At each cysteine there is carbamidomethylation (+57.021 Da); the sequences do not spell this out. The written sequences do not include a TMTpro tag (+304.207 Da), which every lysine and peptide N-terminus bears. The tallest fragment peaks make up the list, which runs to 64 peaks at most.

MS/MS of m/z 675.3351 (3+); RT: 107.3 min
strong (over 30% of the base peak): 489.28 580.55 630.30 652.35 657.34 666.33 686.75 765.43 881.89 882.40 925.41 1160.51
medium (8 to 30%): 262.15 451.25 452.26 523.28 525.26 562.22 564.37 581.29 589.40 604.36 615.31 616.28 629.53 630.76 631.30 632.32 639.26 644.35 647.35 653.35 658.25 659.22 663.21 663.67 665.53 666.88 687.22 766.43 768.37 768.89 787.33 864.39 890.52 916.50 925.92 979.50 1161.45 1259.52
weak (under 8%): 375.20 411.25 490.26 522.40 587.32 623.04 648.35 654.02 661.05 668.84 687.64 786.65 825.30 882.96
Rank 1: GYFDEEDVLYNISR
Estimated confidence: 0.99
Close rivals: none found
Modifications: only the fixed ones; Molecular formula: C85[13C]7H135N19[15N]2O30; Theoretical neutral mass: 2022.9859 Da; Bonds covered: 10 of 13; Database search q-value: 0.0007; Protein match: TPR and ankyrin repeat-containing protein 1 (TRANK1, O15050); Taxon: Homo sapiens; Precursor neutral mass: 2022.983 Da; Residues whose order the peaks leave open: G1-Y2, F3-D4
Peak labels: 262.15 is y2, 375.20 is y3, 489.28 is y4, 523.28 is b6(2+), 525.26 is b2, 580.55 is b7(2+), 630.30 is b8(2+), 644.35 is a3, 652.35 is y5, 653.35 is y5 M+1, 686.75 is b9(2+), 765.43 is y6, 766.43 is y6 M+1, 768.37 is b10(2+), 787.33 is b4, 825.30 is b11(2+), 864.39 is y7, 881.89 is b12(2+), 916.50 is b5 or b13-H2O(2+), 925.41 is b13(2+), 979.50 is y8, 1160.51 is b7, 1161.45 is b7 M+1, 1259.52 is b8

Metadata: Taxon: Homo sapiens. Ramos cells treated with competitors (50 µM, 3 h) then alkyne probes (10 µM, 1 h); lysate click-conjugated to biotin-azide, streptavidin-enriched, on-bead trypsin digest, TMT labelled, fractionated; C18 nanoLC, Orbitrap MS3-based TMT quantification. Experimental condition: strain: Ramos; material: cells; extract: streptavidin enrichment of probe-labelled proteins (protein-directed ABPP); method: TMT multiplex, MS3, Orbitrap; multiplexed conditions: DMSO or competitors FWG-1A, FWG-1B, FWG-2A, FWG-2B (50 µM, 3 h) followed by alkyne probes FWG-3A, FWG-3B, FWG-4A, FWG-4B (10 µM, 1 h); fraction: 06. Cleaved with trypsin. Dissociation method: CID. Expect fragment mass errors of up to 0.5 m/z.